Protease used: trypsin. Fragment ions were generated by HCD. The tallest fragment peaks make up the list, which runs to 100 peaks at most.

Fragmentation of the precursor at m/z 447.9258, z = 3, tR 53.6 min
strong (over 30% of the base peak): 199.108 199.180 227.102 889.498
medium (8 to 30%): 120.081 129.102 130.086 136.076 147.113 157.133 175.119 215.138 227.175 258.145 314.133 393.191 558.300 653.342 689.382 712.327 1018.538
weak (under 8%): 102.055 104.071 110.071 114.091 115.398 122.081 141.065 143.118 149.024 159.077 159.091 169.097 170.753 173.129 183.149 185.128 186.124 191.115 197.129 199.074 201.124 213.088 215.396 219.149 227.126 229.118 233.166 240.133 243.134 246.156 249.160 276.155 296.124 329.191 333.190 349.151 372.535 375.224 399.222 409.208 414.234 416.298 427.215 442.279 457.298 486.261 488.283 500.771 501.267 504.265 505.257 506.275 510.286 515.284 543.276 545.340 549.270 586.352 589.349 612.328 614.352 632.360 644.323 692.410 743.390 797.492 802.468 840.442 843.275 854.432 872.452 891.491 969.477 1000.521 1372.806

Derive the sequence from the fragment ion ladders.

Precursor m/z 447.9258, charge 3+, neutral mass 1340.756 Da.

y series | from C-terminus | start H2O + H+ (19.018):
y1 147.113: +128.095 = K
y2 276.155: +129.042 = E
y3 375.224: +99.069 = V
y4 504.265: +129.041 = E
y5 632.360: +128.095 = K
y6 689.382: +57.022 = G
y7 802.468: +113.086 = L/I
y8 889.498: +87.030 = S
y9 1018.538: +129.040 = E
From the last y ion to the intact peptide (MH+): 323.22 = a stretch that the mass alone does not identify

From these steps alone: <gap 323.22>ESLGKEVEK. L stands for leucine or isoleucine, which have the same mass.

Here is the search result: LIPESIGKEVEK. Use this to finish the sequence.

LIP accounts for the 323.22 gap (calc. 323.221).
The peptide's calculated mass is 1340.755 Da.

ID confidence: 0.99
Annotated peaks: 147.113 [y1 +K], 276.155 [y2 +E], 375.224 [y3 +V], 504.265 [y4 +E], 632.360 [y5 +K], 689.382 [y6 +G], 802.468 [y7 +I], 889.498 [y8 +S], 1018.538 [y9 +E], 558.300 [y10(2+) +P], 372.535 [y10(3+)], 227.175 [b2 +LI], 129.102 [y1-H2O], 130.086 [y1-NH3], 258.145 [y2-H2O], 614.352 [y5-H2O], 1000.521 [y9-H2O], 500.771 [y9-H2O(2+)], 199.180 [a2], 296.124 [int PES-H2O], 314.133 [int PES], 414.234 [int GKEV], 427.215 [int IPES], 102.055 [E immonium]